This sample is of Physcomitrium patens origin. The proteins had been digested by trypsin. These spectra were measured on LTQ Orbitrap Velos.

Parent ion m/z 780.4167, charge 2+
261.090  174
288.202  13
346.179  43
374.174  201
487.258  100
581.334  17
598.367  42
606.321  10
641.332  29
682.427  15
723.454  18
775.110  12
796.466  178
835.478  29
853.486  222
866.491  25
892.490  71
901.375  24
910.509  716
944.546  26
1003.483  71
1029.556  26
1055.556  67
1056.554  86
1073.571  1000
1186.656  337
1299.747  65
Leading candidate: (+42.01)-AM(+15.99)ILYGGPTPNVIR [almost certain, 99%]
Molecular formula: C70H114N18O20S | Cleavages seen: 8 of 13 | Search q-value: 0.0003 | Protein: glutathione transferase (GSTF3, A9RSP0)
Fragment annotation: y2 (288.202); y5 (598.367); y7 (796.466); y8 (853.486); y9 (910.509); y10 (1073.571); y11 (1186.656); y12 (1299.747); b2 (261.090); b3 (374.174); b4 (487.258); y5-NH3 (581.334); y8-H2O (835.478); y10-H2O (1055.556); y10-NH3 (1056.554); a3 (346.179)